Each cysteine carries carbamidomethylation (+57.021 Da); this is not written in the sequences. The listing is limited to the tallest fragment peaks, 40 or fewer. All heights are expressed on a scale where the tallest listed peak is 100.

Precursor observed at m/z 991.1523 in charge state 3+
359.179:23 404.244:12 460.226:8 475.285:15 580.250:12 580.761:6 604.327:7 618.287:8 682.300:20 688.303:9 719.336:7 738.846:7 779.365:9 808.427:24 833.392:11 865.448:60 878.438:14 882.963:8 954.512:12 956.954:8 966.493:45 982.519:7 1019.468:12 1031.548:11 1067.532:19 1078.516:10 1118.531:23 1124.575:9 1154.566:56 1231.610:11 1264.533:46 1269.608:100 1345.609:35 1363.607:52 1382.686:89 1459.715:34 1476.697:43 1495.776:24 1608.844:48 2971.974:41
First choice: unidentified
Observed mass: 2970.435 Da

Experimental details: Species sampled: Arabidopsis thaliana. Recorded for this sample: material: rosette leaf, StrepTactin affinity eluate. Cleavage enzyme: trypsin. Measured on Q Exactive.